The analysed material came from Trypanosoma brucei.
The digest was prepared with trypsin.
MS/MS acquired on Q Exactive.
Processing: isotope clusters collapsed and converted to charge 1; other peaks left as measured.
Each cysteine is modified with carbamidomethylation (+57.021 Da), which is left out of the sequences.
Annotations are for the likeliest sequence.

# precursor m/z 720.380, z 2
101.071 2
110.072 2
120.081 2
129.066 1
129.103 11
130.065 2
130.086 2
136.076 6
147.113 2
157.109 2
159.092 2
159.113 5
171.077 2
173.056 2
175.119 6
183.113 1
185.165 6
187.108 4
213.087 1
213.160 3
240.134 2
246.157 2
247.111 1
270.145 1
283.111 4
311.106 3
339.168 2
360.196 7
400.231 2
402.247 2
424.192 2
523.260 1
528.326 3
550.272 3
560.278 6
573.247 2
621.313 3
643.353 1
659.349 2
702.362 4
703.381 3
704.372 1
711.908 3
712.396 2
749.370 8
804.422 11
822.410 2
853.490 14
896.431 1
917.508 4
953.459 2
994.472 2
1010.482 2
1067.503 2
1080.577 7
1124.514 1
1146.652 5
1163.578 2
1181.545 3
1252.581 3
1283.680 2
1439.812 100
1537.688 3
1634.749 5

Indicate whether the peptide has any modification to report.
Yes, oxidation on M3.

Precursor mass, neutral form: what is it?
It comes to 1438.745 Da, via (m/z − 1.00728) × 2.

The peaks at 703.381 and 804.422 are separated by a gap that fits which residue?
The spacing of 101.041 matches threonine (T), whose residue mass is 101.048.

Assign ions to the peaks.
- immonium Q, 101.071
- y1-H2O, 129.103
- y1-NH3, 130.086
- immonium Y, 136.076
- y1, 147.113
- a2, 185.165
- b2, 213.160
- b3, 360.196
- b4, 523.260
- y6, 703.381
- y7, 804.422
- y8, 917.508
- y9, 1080.577

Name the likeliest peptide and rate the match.
LVM(+15.99)YLTSQNNIK
Reliability: high, 99%
Lower-ranked matches: none in contention

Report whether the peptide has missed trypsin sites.
Zero.

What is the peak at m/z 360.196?
m/z 360.196, ion b3, the first 3 residues (LVM), charge 1+.